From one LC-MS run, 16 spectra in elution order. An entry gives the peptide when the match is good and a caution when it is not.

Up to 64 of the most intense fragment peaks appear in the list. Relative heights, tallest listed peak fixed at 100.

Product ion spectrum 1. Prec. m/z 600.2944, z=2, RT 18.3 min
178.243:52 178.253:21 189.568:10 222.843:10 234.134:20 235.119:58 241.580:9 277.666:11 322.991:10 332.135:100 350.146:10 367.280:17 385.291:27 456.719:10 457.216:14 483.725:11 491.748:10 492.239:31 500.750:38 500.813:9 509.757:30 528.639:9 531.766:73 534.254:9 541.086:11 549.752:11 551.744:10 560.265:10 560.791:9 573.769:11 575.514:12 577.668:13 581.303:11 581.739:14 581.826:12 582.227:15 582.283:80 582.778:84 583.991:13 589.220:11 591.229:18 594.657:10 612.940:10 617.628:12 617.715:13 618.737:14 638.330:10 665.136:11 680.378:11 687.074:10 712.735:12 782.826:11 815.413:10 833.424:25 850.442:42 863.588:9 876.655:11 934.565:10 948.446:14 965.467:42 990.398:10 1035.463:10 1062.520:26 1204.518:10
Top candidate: HPDQKNINAY - 0.99
Molecular formula: C52H78N16O17
Precursor error: +1.0 ppm
Cleavages seen: 5 of 9
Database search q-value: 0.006
Organism: Homo sapiens
Precursor neutral mass: 1198.574 Da
Marked peaks:
y7 850.44
y8 +D 965.47
y9 +P 1062.52
y9++ 531.77
b2 +HP 235.12
b3 +D 350.15
b7 833.42
b9++ +NA 509.76
y8-NH3 948.45
b3-H2O 332.14
b7-H2O 815.41
b9-H2O++ 500.75

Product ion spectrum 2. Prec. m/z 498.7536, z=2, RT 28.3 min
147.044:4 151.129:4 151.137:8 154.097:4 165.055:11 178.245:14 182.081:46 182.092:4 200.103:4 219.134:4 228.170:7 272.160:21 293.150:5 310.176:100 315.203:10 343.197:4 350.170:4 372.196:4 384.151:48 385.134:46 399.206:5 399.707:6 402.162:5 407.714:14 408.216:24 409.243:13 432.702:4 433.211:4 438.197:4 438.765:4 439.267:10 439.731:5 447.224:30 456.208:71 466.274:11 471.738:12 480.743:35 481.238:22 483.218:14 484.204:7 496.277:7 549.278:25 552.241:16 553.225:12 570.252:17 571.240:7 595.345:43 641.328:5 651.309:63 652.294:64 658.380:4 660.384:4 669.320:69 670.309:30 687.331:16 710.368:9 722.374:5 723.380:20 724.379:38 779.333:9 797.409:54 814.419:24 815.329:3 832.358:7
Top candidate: QASDVSVKY - 0.99
Molecular formula: C43H69N11O16
Precursor error: +0.3 ppm
Cleavages seen: 7 of 8
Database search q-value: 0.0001
Organism: Homo sapiens
Precursor neutral mass: 995.493 Da
Marked peaks:
y1 +Y 182.08
y2 +K 310.18
y3 +V 409.24
y4 +S 496.28
y5 +V 595.35
y6 +D 710.37
y7 +S 797.41
y7++ 399.21
b2 +QA 200.10
b4 +SD 402.16
b7 +VSV 687.33
b8++ +K 408.22
y2-NH3 293.15
b2-H2O 182.09
b4-H2O 384.15
b4-NH3 385.13
b5-H2O 483.22
b5-NH3 484.20
b6-H2O 570.25
b6-NH3 571.24
b7-H2O 669.32
b7-NH3 670.31
b8-NH3++ 399.71
internal-VK 228.17
internal-SVK 315.20

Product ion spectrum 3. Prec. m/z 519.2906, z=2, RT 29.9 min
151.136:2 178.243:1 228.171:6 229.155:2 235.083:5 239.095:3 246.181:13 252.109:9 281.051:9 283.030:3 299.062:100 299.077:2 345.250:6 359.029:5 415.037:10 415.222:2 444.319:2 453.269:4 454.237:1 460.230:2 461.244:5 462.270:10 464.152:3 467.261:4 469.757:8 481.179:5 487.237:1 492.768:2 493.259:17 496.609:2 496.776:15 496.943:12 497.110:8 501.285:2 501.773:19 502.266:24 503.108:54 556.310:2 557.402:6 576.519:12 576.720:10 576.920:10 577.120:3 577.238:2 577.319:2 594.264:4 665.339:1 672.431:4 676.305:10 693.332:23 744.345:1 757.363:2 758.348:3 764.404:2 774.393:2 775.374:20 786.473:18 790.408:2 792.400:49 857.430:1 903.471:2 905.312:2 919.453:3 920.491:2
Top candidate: NHNDLVVKV - 0.99
Molecular formula: C45H76N14O14
Precursor error: +0.1 ppm
Cleavages seen: 8 of 8
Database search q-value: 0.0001
Organism: Homo sapiens
Precursor neutral mass: 1036.567 Da
Marked peaks:
y2 +KV 246.18
y3 +V 345.25
y4 +V 444.32
y5 +L 557.40
y6 +D 672.43
y7 +N 786.47
y8++ +H 462.27
b2 +NH 252.11
b4 +ND 481.18
b5 +L 594.26
b6 +V 693.33
b7 +V 792.40
b8 +K 920.49
y2-H2O 228.17
y2-NH3 229.16
b2-NH3 235.08
b4-NH3 464.15
b5-NH3 577.24
b6-NH3 676.31
b7-H2O 774.39
b7-NH3 775.37
b8-NH3 903.47
a6 665.34
a7 764.40

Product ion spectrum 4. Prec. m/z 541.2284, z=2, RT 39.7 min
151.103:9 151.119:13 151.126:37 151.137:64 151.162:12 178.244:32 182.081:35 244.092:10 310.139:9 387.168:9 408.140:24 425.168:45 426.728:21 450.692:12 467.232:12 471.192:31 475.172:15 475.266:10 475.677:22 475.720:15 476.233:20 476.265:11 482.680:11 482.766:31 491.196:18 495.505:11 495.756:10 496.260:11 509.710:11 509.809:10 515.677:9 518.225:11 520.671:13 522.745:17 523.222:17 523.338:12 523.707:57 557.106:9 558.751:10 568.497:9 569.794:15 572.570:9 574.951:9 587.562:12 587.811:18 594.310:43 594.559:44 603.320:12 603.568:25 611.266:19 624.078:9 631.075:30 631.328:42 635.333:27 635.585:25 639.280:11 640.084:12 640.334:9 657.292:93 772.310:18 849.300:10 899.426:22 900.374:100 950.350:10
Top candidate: M(ox)PPESVDQY - 0.99
Molecular formula: C46H68N10O18S
Precursor error: -1.0 ppm
Cleavages seen: 4 of 8
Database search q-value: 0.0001
Organism: Homo sapiens
Precursor neutral mass: 1080.442 Da
Marked peaks:
y1 +Y 182.08
y2 +Q 310.14
y3 +D 425.17
y5 +SV 611.27
b4 471.19
b6 +SV 657.29
b7 +D 772.31
b8 +Q 900.37
y3-NH3 408.14
b6-H2O 639.28

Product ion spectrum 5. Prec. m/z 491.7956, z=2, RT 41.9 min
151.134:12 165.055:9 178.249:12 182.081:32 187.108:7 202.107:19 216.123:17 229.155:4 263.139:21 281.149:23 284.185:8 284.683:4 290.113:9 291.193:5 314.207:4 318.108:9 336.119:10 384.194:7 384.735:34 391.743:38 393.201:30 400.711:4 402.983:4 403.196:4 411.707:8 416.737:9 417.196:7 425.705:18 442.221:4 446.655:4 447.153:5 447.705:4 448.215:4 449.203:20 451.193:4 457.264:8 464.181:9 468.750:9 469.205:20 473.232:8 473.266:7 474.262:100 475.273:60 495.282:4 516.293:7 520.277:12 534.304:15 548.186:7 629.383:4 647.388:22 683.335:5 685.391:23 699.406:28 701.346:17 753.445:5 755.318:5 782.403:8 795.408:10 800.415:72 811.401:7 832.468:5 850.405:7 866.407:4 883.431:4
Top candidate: LLAHLPRY - 0.35
Precursor neutral mass: 981.577 Da
Marked peaks:
y1 +Y 182.08
y5 685.39
b6-H2O++ 314.21

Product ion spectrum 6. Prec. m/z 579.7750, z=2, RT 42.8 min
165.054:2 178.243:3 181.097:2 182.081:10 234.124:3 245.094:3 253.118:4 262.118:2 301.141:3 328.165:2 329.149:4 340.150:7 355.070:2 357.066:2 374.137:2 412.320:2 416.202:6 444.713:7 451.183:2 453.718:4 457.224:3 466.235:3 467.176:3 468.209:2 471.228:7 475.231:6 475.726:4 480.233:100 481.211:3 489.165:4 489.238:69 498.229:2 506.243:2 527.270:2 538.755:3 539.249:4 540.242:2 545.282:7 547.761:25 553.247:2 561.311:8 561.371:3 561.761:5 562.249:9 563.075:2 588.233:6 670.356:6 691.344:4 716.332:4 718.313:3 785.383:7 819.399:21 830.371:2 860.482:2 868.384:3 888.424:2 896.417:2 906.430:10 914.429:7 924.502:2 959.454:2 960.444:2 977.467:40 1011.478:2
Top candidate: HPIDDLQSAY - 0.90
Molecular formula: C51H75N13O18
Precursor error: +0.1 ppm
Cleavages seen: 4 of 9
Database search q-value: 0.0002
Organism: Homo sapiens
Precursor neutral mass: 1157.535 Da
Marked peaks:
y1 +Y 182.08
y2 +A 253.12
y3 +S 340.15
y4 +Q 468.21
b6 691.34
b7 +Q 819.40
b8 +S 906.43
b8++ 453.72
b9 +A 977.47
b9++ 489.24
y4-NH3 451.18
b8-H2O 888.42
b8-H2O++ 444.71
b9-H2O 959.45
b9-NH3 960.44
b9-H2O++ 480.23
Likely co-fragmented peptide: M(ox)PEDVKNFY [z=2] - b2 245.09, y2 329.15, b3 374.14, b4 489.17, b5 588.23, y5 670.36, b6 716.33, y6 785.38, b7 830.37, y7 914.43, y8 1011.48

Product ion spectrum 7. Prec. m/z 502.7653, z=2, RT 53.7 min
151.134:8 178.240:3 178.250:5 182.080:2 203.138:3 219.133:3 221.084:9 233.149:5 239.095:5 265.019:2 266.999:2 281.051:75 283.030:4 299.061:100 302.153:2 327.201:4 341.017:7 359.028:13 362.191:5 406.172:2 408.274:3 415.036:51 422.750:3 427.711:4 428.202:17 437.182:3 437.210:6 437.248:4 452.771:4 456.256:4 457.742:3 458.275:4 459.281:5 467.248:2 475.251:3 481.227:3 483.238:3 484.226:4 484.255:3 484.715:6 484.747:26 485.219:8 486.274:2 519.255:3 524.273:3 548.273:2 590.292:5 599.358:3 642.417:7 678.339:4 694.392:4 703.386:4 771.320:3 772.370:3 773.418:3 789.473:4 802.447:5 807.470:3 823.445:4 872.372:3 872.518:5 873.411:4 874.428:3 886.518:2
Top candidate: MAVLAISHY - 0.90
Molecular formula: C46H73N11O12S
Precursor error: -0.0 ppm
Cleavages seen: 7 of 8
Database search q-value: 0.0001
Organism: Homo sapiens
Precursor neutral mass: 1003.516 Da
Marked peaks:
y1 +Y 182.08
y3 +SH 406.17
y4 +I 519.26
y5 +A 590.29
y7 +VL 802.45
y8++ +A 437.25
b3 +MAV 302.15
b5 +LA 486.27
b6 +I 599.36
b8 +SH 823.45

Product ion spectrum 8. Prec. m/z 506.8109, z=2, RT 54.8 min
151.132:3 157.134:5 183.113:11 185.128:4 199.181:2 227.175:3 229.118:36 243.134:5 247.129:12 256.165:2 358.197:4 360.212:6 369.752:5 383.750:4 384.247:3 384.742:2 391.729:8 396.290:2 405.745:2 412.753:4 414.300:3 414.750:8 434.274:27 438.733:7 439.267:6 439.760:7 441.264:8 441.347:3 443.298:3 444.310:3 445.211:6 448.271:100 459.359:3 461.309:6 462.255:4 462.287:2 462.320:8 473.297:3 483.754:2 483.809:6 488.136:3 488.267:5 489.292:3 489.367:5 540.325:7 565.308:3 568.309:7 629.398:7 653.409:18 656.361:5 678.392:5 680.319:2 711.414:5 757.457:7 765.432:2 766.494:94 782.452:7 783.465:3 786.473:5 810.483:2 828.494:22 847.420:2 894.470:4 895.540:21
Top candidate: ALAQRLLEV - 0.99
Molecular formula: C45H81N13O13
Precursor error: -0.4 ppm
Cleavages seen: 7 of 8
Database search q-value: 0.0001
Organism: Homo sapiens
Precursor neutral mass: 1011.607 Da
Marked peaks:
y2 +EV 247.13
y3 +L 360.21
y4 +L 473.30
y5 +R 629.40
y6 +Q 757.46
y7 +A 828.49
y7++ 414.75
b2 +AL 185.13
b3 +A 256.17
b5 +QR 540.33
b6 +L 653.41
b7 +L 766.49
b7++ 383.75
b8 +E 895.54
b8++ 448.27
y2-H2O 229.12
y7-H2O 810.48
y7-H2O++ 405.75
y8-H2O++ 462.29
b8-H2O++ 439.27
b8-NH3++ 439.76
a2 157.13
internal-LL-CO 199.18
internal-LL 227.18
internal-LE 243.13

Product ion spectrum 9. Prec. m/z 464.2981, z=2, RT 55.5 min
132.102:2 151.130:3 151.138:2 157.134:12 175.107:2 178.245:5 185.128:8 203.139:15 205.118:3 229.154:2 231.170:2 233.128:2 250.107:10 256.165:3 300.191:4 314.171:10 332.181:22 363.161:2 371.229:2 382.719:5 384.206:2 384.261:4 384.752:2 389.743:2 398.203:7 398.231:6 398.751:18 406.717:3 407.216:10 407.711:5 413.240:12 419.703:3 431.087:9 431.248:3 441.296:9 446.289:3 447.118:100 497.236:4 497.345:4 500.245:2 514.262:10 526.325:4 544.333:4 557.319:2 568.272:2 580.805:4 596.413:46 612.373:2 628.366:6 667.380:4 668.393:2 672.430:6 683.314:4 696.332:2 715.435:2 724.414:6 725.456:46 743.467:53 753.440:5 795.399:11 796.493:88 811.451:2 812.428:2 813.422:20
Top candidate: ALAKLVEAI - 0.99
Molecular formula: C43H78N10O12
Precursor error: +1.7 ppm
Cleavages seen: 7 of 8
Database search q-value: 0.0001
Organism: Homo sapiens
Precursor neutral mass: 926.582 Da
Marked peaks:
y1 +I 132.10
y2 +A 203.14
y3 +E 332.18
y4 +V 431.25
y5 +L 544.33
y6 +K 672.43
y7 +A 743.47
b2 +AL 185.13
b3 +A 256.17
b4 +K 384.26
b5 +L 497.35
b6 +V 596.41
b7 +E 725.46
b8 +A 796.49
b8++ 398.75
y3-H2O 314.17
y4-H2O 413.24
y5-H2O 526.33
b8-H2O++ 389.74
a2 157.13

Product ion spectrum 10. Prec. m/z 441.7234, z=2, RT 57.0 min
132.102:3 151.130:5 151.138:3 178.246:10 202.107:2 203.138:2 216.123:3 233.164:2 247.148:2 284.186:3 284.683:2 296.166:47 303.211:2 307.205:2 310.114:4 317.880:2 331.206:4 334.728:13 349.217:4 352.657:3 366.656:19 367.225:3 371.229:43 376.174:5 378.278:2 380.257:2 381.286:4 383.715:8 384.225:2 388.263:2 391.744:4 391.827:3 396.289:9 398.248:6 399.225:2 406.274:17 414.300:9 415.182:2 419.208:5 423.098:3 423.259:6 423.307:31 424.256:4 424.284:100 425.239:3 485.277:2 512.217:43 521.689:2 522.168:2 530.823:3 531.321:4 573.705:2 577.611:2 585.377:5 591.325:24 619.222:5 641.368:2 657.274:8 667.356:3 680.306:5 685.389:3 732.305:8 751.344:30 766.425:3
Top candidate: APDPMPAAL - 0.85
Molecular formula: C39H63N9O12S
Precursor error: +0.6 ppm
Cleavages seen: 3 of 8
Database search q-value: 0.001
Organism: Homo sapiens
Precursor neutral mass: 881.432 Da
Marked peaks:
y1 +L 132.10
y2 +A 203.14
y4 +PA 371.23
b5 512.22
b7 +PA 680.31
b8 +A 751.34

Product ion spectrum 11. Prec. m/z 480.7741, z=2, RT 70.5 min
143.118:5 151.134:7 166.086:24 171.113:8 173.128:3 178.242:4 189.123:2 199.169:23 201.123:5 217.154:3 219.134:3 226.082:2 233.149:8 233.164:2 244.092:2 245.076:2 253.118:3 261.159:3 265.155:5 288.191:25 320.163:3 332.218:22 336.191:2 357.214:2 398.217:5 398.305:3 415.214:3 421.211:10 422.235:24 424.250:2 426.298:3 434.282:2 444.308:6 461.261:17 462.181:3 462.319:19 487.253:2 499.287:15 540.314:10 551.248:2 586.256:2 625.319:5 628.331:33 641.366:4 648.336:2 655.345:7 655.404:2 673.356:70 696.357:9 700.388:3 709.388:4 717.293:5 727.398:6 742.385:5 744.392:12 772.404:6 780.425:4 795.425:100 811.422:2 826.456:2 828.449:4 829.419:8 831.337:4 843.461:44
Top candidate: FLPESVAVV - 0.99
Molecular formula: C46H73N9O13
Precursor error: +0.9 ppm
Cleavages seen: 5 of 8
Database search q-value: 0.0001
Organism: Homo sapiens
Precursor neutral mass: 959.534 Da
Marked peaks:
y2 +VV 217.15
y3 +A 288.19
y7 700.39
b2 +FL 261.16
b4 +PE 487.25
b6 +SV 673.36
b7 +A 744.39
b8 +V 843.46
b6-H2O 655.35
a2 233.16
internal-SVAV 357.21
Likely co-fragmented peptide: ALSNLEVTL [z=2] - y2 233.15, y3 332.22, y4 461.26, b5 499.29, b6 628.33, b7 727.40, b8 828.45

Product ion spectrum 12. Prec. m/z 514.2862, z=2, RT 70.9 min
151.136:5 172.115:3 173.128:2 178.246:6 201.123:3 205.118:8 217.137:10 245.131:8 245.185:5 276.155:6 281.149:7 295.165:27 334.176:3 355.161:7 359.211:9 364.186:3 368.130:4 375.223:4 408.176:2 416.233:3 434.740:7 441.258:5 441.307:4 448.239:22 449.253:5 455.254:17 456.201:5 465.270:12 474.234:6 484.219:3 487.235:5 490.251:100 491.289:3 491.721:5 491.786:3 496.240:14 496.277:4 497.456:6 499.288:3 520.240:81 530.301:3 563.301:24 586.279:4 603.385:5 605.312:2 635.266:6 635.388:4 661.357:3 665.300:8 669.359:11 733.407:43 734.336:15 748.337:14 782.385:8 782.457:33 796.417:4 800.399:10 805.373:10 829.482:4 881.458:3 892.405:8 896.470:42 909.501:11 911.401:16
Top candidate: KVMGFGLYL - 0.99
Molecular formula: C50H78N10O11S
Precursor error: +0.6 ppm
Cleavages seen: 6 of 8
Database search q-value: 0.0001
Precursor neutral mass: 1026.558 Da
Marked peaks:
y2 +YL 295.17
y4 +GL 465.27
y6 +GF 669.36
y7 +M 800.40
b3 +KVM 359.21
b4 +G 416.23
b5 +F 563.30
b7 +GL 733.41
b8 +Y 896.47
internal-GLY 334.18
Likely co-fragmented peptide: MLFGHPLLV [z=2] - b2 245.13, y4 441.31, b5 586.28, y6 635.39, y7 782.46, b7 796.42, b8 909.50

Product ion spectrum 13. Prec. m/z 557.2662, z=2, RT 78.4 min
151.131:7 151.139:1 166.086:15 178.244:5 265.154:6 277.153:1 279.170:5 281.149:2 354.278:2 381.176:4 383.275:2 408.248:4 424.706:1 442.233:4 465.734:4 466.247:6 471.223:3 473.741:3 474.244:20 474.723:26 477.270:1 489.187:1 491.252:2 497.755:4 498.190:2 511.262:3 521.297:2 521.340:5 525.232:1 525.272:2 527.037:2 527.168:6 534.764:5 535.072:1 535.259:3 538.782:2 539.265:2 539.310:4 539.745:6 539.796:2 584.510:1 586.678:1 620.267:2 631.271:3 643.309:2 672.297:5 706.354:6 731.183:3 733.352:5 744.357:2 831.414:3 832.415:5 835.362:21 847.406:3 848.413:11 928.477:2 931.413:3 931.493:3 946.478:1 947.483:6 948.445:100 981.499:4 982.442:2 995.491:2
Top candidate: FPPESNYLF - 0.99
Molecular formula: C55H72N10O15
Precursor error: -0.0 ppm
Cleavages seen: 4 of 8
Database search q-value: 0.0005
Precursor neutral mass: 1112.518 Da
Marked peaks:
y1 +F 166.09
y2 +L 279.17
y3 +Y 442.23
y5 +SN 643.31
b4 471.22
b6 +SN 672.30
b7 +Y 835.36
b8 +L 948.45
b8-NH3 931.41
internal-YL 277.15
internal-PPESN 525.23

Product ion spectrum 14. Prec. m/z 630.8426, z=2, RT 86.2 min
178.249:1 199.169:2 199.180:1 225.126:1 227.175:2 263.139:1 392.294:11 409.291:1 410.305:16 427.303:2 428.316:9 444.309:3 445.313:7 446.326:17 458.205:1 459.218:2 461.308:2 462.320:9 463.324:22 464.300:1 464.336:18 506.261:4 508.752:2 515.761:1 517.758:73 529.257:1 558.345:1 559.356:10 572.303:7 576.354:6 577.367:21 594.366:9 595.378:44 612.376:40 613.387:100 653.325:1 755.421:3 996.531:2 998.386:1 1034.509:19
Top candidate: LLPFHFPGSFV - 0.99
Molecular formula: C65H89N13O13
Precursor error: +0.3 ppm
Cleavages seen: 5 of 10
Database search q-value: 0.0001
Organism: Homo sapiens
Precursor neutral mass: 1259.671 Da
Marked peaks:
y5 506.26
y6 +F 653.33
y9 +PFH 1034.51
y9++ 517.76
b2 +LL 227.18
b6 755.42
b9 +PGS 996.53
b10++ +F 572.30
y9-H2O++ 508.75
a2 199.18
internal-PFHF 529.26

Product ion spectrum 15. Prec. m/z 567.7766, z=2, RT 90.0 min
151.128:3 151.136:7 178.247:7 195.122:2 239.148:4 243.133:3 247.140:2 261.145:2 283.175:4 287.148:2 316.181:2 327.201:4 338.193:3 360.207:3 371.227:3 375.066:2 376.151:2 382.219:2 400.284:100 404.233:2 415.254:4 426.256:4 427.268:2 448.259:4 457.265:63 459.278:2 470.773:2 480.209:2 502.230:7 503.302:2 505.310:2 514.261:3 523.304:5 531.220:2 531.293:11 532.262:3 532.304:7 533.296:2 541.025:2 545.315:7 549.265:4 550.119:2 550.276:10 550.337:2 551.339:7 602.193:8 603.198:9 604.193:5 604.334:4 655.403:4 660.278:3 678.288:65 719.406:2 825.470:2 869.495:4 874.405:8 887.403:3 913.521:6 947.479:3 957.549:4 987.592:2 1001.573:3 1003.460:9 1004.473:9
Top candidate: TQWDFPVEL - 0.99
Molecular formula: C54H75N11O16
Precursor error: -0.6 ppm
Cleavages seen: 4 of 8
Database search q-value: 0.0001
Organism: Homo sapiens
Precursor neutral mass: 1133.539 Da
Marked peaks:
y2 +EL 261.15
y4 +PV 457.27
y5 +F 604.33
b4 531.22
b5 +F 678.29
b7 +PV 874.41
b8 +E 1003.46
y2-H2O 243.13
b5-H2O 660.28

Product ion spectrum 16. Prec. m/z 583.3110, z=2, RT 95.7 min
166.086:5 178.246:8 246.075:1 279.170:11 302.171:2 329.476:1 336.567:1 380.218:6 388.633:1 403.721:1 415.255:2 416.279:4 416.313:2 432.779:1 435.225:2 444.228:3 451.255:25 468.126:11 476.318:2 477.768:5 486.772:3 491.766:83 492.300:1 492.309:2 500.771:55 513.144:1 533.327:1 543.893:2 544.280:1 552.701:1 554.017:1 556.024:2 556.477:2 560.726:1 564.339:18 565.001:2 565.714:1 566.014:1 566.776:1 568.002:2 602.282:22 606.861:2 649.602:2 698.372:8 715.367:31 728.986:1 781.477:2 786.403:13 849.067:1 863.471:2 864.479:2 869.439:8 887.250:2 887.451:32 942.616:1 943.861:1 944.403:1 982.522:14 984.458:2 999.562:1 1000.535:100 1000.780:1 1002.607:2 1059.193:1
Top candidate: FPEEVIATIF - 0.98
Molecular formula: C57H84N10O16
Precursor error: +0.7 ppm
Cleavages seen: 5 of 9
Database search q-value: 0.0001
Organism: Homo sapiens
Precursor neutral mass: 1164.607 Da
Marked peaks:
y1 +F 166.09
y2 +I 279.17
y3 +T 380.22
y4 +A 451.26
y5 +I 564.34
b5 602.28
b6 +I 715.37
b7 +A 786.40
b8 +T 887.45
b9 +I 1000.54
b8-H2O 869.44
b9-H2O 982.52

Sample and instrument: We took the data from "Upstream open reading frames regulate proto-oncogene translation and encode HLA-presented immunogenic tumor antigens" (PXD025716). Sample source (organism): Homo sapiens. Sample conditions: material: CD34-enriched hematopoietic progenitor cells from mobilized blood; clinical group: benign (no hematological malignancy); extract: HLA class I peptides (W6/32 immunoaffinity); method: nano-LC-MS/MS, Orbitrap Fusion Lumos, CID, positive. Protease digestion: not performed. Fragmentation | CID.